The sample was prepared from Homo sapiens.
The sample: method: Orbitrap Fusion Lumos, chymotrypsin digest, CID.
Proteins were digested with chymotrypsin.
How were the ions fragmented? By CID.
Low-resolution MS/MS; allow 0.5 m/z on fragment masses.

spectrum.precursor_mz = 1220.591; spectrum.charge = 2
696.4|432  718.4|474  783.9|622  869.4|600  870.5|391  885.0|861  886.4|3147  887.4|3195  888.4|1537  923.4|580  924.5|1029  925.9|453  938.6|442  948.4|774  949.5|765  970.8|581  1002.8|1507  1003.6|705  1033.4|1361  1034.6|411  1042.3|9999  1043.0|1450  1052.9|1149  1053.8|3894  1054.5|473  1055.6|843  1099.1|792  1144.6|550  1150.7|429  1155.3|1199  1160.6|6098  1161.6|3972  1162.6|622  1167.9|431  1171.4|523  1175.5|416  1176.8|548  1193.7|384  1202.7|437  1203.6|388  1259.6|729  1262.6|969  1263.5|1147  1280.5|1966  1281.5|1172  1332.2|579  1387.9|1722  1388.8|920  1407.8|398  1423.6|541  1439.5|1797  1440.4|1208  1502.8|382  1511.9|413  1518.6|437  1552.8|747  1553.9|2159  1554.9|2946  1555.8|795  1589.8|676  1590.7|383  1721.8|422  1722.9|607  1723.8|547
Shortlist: {"EDIPPADLSDQVPDTESETRIL": "fairly high"}
Modifications: none
Molecular formula: C103H166N26O42
Theoretical neutral mass: 2439.1653 Da
Bond coverage: 9 of 21
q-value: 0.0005
From protein: Complement C3 (C3, P01024)
Location: 960-981
Species: Homo sapiens
Specificity: one end was not made by the enzyme
Order not fixed by the main ion series: E1-I3, P4-L8, P13-D14, T15-E16, S17-I21
Fragment matches:
696.4|432 [?]  718.4|474 [y6]  783.9|622 [?]  869.4|600 [?]  870.5|391 [?]  885.0|861 [?]  886.4|3147 [?]  887.4|3195 [?]  888.4|1537 [?]  923.4|580 [?]  924.5|1029 [?]  925.9|453 [?]  938.6|442 [b9]  948.4|774 [y8]  949.5|765 [?]  970.8|581 [?]  1002.8|1507 [?]  1003.6|705 [?]  1033.4|1361 [?]  1034.6|411 [?]  1042.3|9999 [y19^2+]  1043.0|1450 [?]  1052.9|1149 [?]  1053.8|3894 [b10]  1054.5|473 [?]  1055.6|843 [?]  1099.1|792 [?]  1144.6|550 [?]  1150.7|429 [?]  1155.3|1199 [b21^2+]  1160.6|6098 [y10]  1161.6|3972 [y10 iso1]  1162.6|622 [?]  1167.9|431 [?]  1171.4|523 [?]  1175.5|416 [?]  1176.8|548 [?]  1193.7|384 [?]  1202.7|437 [?]  1203.6|388 [?]  1259.6|729 [y11]  1262.6|969 [b12-18]  1263.5|1147 [b12-17]  1280.5|1966 [b12]  1281.5|1172 [b12 iso1]  1332.2|579 [?]  1387.9|1722 [y12]  1388.8|920 [y12 iso1]  1407.8|398 [?]  1423.6|541 [?]  1439.5|1797 [?]  1440.4|1208 [?]  1502.8|382 [y13]  1511.9|413 [?]  1518.6|437 [?]  1552.8|747 [?]  1553.9|2159 [?]  1554.9|2946 [?]  1555.8|795 [?]  1589.8|676 [y14]  1590.7|383 [y14 iso1]  1721.8|422 [?]  1722.9|607 [b16]  1723.8|547 [b16 iso1]